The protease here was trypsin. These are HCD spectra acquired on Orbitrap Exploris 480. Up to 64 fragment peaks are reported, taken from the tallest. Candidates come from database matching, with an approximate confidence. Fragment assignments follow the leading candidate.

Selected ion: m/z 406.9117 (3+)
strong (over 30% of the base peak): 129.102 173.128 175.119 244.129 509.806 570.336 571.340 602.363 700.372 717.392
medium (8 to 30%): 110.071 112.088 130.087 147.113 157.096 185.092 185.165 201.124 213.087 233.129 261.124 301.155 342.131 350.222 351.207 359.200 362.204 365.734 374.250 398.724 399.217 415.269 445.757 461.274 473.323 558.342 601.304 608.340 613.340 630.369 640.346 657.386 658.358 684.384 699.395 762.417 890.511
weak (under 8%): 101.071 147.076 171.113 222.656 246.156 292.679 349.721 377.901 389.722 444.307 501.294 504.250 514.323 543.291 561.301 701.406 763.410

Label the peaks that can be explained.
y1 +K = 147.113; y3 +SQ = 362.204; y4 +V = 461.274; y5 +F = 608.340; y7 +GP = 762.417; y8 +K = 890.511; y8²⁺ = 445.757; y9²⁺ +K = 509.806; y10³⁺ +L = 377.901; b2 +SL = 201.124; y1-H2O = 129.102; y1-NH3 = 130.087; y9-NH3²⁺ = 501.294; a2 = 173.128; imm. Q = 101.071

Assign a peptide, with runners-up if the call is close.
SLKKGPFVSQK
Assignment confidence: firm, 99%